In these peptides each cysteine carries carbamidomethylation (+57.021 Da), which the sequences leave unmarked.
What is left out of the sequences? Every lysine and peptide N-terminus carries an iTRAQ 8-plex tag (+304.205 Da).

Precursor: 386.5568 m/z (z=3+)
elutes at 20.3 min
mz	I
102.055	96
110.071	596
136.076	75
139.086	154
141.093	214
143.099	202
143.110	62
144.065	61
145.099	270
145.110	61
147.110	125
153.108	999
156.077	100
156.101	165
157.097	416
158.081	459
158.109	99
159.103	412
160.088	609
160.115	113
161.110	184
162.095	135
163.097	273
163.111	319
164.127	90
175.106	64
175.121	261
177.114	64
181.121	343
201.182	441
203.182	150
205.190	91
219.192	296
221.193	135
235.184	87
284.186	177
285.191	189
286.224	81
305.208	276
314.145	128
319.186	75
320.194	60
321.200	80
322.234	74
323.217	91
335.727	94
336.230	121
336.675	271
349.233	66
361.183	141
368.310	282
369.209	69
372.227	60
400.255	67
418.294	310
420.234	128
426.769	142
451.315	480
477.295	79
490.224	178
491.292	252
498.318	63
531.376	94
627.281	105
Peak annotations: 175.121 [y1], 361.183 [y3], 490.224 [y4], 627.281 [y5], 314.145 [y5(2+)], 418.294 [b1], 531.376 [b2], 102.055 [imm. E], 110.071 [imm. H]
Top hit: IIHEGER - 90%
Theoretical neutral mass: 1156.6507 Da; Error: -1.9 ppm; Matched intensity: 15%; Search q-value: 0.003; Protein match: GOLD domain-containing protein (C7M84_006378, A0A3R7MFM8); Location: 86-92; Neutral mass: 1156.649 Da; Order not shown by the fragments: G5-E6

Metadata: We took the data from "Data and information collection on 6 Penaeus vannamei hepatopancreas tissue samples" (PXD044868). organism=Penaeus vannamei. Shrimp (Penaeus vannamei) were injected with dsRNA against interferon regulatory factor (PvIRF) or control EGFP dsRNA, then infected with white spot syndrome virus 12 h later. Hepatopancreas was collected 12 h after infection, pooled into three subgroups per group, and profiled by iTRAQ quantitative proteomics. The sample: material: hepatopancreas; treatment: white spot syndrome virus infection; time: 12 h post infection. Digest: trypsin. Data acquired on Q Exactive HF.